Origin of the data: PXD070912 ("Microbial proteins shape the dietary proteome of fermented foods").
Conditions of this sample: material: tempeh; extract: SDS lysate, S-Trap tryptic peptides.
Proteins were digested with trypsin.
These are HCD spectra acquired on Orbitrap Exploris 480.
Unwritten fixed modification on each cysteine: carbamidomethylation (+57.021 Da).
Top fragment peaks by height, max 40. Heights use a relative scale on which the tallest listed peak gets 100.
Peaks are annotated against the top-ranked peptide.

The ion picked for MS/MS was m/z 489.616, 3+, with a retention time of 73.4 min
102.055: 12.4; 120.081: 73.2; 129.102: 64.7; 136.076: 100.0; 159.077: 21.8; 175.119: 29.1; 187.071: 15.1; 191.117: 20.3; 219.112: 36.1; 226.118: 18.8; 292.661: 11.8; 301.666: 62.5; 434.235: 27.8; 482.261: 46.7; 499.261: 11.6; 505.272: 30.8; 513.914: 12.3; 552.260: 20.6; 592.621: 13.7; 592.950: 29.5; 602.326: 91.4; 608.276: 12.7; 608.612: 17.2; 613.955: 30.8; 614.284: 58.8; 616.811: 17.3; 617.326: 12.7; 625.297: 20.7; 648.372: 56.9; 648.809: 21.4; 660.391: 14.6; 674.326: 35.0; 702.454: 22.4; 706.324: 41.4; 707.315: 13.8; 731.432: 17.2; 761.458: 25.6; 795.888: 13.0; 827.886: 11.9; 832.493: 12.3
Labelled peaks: [(136.076, "imm. Y"), (602.326, "y6"), (120.081, "imm. F"), (301.666, "y6(2+)"), (505.272, "y5"), (175.119, "y1"), (434.235, "y4"), (702.454, "b6"), (292.661, "y6-H2O(2+)")]
Interpretation: IKLSFLYPATTGR
Confidence: fairly confident
Modifications: none
Theoretical neutral mass: 1465.8293 Da
Matched intensity: 37%
Bonds covered: 5 of 12
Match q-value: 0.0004
Observed mass: 1465.826 Da
Order not fixed by the main ion series: I1-L6, T10-G12